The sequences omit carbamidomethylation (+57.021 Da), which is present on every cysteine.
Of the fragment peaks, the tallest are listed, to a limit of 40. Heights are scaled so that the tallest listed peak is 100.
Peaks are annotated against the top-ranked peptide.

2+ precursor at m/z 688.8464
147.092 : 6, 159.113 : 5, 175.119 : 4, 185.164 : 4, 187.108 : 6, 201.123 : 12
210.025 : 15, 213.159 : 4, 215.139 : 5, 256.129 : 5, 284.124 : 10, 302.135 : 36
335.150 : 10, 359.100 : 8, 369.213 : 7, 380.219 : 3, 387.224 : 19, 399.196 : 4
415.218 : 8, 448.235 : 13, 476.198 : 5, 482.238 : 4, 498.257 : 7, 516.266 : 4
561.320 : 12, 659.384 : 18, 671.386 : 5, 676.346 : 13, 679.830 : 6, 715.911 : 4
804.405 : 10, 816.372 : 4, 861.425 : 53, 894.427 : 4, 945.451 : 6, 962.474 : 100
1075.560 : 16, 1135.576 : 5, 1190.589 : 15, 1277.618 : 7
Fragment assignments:
  175.119 y1 +R
  335.150 y2 +C
  448.235 y3 +I
  561.320 y4 +I
  676.346 y5 +D
  804.405 y6 +Q
  861.425 y7 +G
  962.474 y8 +T
  1075.560 y9 +I
  1190.589 y10 +D
  1277.618 y11 +S
  187.108 b2 +VS
  302.135 b3 +D
  415.218 b4 +I
  516.266 b5 +T
  816.372 b8 +GQD
  945.451 y8-NH3
  284.124 b3-H2O
  498.257 b5-H2O
  159.113 a2
  387.224 a4
  215.139 IT internal
Top candidate: VSDITGQDIICR [high, 99%]
Modifications: only the fixed ones
Molecular formula: C56H97N17O21S
Precursor mass error: +1.2 ppm
Intensity explained: 76%
Backbone bonds with an ion: 11 of 11
Protein's organism: Dehalococcoides mccartyi
Neutral mass: 1375.678 Da
Order not shown by the fragments: none

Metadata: The specimen is from Dehalococcoides mccartyi CBDB1. The protease here was trypsin.